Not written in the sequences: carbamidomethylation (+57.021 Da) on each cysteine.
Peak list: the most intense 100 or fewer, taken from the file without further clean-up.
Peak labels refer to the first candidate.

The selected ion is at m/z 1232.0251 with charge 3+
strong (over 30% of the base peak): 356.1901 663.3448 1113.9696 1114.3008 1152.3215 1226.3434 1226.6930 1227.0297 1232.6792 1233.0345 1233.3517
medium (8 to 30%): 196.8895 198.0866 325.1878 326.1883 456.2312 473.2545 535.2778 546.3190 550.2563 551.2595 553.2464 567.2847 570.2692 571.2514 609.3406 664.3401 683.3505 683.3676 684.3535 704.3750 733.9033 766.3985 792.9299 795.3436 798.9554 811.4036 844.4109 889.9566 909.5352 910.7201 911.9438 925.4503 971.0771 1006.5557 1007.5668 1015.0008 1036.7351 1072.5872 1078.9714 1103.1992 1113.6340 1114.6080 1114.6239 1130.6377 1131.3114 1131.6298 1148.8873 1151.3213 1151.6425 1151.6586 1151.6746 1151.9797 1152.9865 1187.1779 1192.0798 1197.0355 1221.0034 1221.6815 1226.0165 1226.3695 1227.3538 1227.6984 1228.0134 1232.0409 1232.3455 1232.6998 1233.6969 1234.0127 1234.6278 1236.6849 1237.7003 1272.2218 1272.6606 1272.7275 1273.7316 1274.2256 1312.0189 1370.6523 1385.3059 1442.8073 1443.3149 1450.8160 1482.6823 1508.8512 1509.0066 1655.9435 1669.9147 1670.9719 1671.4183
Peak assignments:
- 1006.56: y17++
- 1236.68: y21++
- 1272.22: y22++ +A
- 1385.31: y24++ +LI
- 1669.91: y29++
- 1151.32: y30+++ +L
- 356.19: b3 +QNL
- 567.28: b5 +PN
- 811.40: b7 +LM
- 925.45: b8 +N
- 550.26: b5-NH3
- 663.34: b6-NH3
- 1226.02: precursor-H2O+++
- 1226.37: precursor-NH3+++
- 570.27: internal PNLMN
- 683.35: internal PNLMNL
- 551.26: b5-NH3 isotope
- 684.35: internal PNLMNL isotope
- 1151.66: y30+++ isotope
- 1226.34: precursor-H2O+++ isotope
- 1272.73: y22++ isotope
Leading candidate: QNLPNLMNLIATIFVFAVVIYFQGFRVDLPIK
Estimated confidence: 90%
Error: +0.4 ppm
Intensity explained: 25%
Bonds covered: 8 of 31
Protein: Protein transport protein Sec61 subunit alpha isoform 1 (SEC61A1, P61619)
Protein positions: 237-268
Protein's organism: Homo sapiens
Neutral mass: 3693.053 Da

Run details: Sampled organism(s): Homo sapiens. The sample: strain: FreeStyle 293-F; material: cells; treatment: vehicle (DMSO); time: 10 min. Peptides were produced with trypsin as the protease.